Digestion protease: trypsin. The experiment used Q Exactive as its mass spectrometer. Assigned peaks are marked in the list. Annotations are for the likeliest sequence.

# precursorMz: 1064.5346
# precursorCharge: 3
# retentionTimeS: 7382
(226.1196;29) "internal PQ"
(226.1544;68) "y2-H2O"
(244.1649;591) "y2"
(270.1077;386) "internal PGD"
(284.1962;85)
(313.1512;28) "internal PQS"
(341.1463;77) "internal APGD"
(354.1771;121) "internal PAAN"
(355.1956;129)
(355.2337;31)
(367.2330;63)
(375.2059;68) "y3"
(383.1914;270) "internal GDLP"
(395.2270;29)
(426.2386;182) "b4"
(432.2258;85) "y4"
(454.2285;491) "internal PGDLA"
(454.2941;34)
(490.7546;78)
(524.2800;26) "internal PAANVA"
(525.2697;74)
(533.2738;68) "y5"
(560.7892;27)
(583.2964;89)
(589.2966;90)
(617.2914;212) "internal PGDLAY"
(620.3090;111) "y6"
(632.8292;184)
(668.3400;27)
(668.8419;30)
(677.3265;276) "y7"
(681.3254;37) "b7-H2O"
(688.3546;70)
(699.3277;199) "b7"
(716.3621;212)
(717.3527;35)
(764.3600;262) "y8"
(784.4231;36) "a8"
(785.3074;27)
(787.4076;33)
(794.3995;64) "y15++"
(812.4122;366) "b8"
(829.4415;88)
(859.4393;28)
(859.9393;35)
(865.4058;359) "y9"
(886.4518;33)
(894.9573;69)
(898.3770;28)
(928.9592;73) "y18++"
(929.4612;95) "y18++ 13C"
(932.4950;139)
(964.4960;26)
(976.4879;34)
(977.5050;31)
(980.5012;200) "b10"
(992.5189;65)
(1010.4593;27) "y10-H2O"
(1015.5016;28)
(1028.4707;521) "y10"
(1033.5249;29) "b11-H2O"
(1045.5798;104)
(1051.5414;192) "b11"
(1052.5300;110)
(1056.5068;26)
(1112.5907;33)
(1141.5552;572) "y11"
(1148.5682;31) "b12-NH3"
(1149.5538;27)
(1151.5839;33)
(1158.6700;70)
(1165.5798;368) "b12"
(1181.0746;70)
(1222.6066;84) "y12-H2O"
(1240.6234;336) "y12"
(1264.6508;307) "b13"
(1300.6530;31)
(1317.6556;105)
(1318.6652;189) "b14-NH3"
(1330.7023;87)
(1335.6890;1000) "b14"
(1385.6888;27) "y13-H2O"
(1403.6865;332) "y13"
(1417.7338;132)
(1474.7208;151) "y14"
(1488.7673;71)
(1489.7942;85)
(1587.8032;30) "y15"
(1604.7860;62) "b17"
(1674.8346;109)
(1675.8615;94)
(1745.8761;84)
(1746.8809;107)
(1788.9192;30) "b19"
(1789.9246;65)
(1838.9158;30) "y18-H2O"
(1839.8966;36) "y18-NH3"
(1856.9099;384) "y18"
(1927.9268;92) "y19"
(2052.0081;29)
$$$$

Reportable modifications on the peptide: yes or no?
No, none.

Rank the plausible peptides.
{"LPQSTGDLPAANVAPGDLAYVIYTSGSTGMPK": 0.98}

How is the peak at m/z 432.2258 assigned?
m/z 432.2258 is due to y4, that is, the last 4 residues (GMPK), charge 1+.

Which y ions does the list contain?
y2, y3, y4, y5, y6, y7, y8, y9, y10, y11, y12, y13, y14, y15, y18 and y19.

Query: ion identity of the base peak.
You are looking at b14 at m/z 1335.6890, which corresponds to the first 14 residues (LPQSTGDLPAANVA), charge 1+.